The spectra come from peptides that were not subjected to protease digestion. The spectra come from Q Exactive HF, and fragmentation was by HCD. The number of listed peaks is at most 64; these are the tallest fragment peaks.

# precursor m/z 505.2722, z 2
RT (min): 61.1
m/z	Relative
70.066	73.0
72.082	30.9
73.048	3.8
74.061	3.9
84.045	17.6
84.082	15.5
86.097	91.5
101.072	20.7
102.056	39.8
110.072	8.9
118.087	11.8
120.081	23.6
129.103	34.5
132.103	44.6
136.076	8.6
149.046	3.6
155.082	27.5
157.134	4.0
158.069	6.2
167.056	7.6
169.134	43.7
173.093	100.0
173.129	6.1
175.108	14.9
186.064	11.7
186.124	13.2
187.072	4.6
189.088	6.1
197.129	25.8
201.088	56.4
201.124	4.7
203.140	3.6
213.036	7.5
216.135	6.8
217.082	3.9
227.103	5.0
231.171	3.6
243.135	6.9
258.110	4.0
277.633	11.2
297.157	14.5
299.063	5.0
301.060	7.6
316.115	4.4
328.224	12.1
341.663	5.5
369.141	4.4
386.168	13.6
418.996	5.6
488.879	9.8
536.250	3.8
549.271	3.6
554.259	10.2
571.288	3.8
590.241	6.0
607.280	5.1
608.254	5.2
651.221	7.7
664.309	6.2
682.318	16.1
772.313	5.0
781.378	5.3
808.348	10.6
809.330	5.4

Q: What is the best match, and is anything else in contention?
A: QEQPAQPVL - 99%

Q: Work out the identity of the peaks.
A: 70.066 [immonium P]; 72.082 [immonium V]; 84.045 [immonium E-H2O]; 86.097 [immonium L/I]; 101.072 [a1]; 102.056 [immonium E]; 132.103 [y1]; 231.171 [y2]; 258.110 [b2]; 297.157 [internal QPA]; 328.224 [y3]; 369.141 [b3-NH3]; 386.168 [b3]; 536.250 [b5-H2O]; 554.259 [b5]; 664.309 [b6-H2O]; 682.318 [b6]